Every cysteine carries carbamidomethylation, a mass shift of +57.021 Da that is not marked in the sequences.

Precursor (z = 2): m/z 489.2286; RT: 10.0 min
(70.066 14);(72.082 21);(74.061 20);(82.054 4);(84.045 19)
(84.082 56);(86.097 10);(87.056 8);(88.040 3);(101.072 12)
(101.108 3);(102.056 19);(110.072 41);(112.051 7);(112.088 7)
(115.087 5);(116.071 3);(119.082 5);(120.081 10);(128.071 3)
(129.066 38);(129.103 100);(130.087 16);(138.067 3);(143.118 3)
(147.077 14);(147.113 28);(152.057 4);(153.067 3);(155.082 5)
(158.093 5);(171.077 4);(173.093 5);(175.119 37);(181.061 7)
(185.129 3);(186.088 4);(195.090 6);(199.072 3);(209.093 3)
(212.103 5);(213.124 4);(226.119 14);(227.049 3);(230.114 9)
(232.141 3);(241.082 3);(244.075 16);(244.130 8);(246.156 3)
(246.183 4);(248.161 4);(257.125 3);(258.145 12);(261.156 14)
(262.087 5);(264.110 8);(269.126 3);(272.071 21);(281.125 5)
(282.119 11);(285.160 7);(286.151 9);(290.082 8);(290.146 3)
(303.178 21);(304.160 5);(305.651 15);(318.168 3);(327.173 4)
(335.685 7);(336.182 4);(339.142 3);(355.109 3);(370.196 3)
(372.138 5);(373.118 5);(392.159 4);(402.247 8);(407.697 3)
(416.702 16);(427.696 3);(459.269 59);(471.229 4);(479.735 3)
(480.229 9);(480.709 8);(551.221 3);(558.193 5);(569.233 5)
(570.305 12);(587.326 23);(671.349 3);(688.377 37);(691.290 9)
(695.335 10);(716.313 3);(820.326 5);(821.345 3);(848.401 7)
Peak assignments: y1 at 175.119 | y2 at 303.178 | y3 at 402.247 | y4 at 459.269 | y5 at 587.326 | y6 at 688.377 | y7 at 848.401 | b2 at 290.082 | y1-NH3 at 158.093 | y2-NH3 at 286.151 | y5-NH3 at 570.305 | y6-NH3 at 671.349 | y6-H2O^2 at 335.685 | b2-H2O at 272.071 | b3-H2O at 373.118 | b5-H2O at 558.193 | a1 at 102.056 | a2 at 262.087 | immonium V at 72.082 | immonium T at 74.061 | immonium E-H2O at 84.045 | immonium Q at 101.072 | immonium R-NH3 at 112.088
Proposed sequence: ECTQGVQR - near certain
Modifications: only the fixed ones
Molecular formula: C37H64N14O15S
Monoisotopic mass: 976.4396 Da
Precursor mass error: +3.1 ppm
Cleavages seen: 7 of 7
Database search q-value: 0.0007
From protein: EMILIN-2 (EMILIN2, Q9BXX0)
Protein positions: 690-697
Protein's organism: Homo sapiens
Stretches of unproven order: none

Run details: The material is from Homo sapiens. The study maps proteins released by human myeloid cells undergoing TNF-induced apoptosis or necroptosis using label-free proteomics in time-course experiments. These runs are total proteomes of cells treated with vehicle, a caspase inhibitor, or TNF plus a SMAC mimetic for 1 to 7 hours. enzyme=trypsin. Dissociation method: HCD.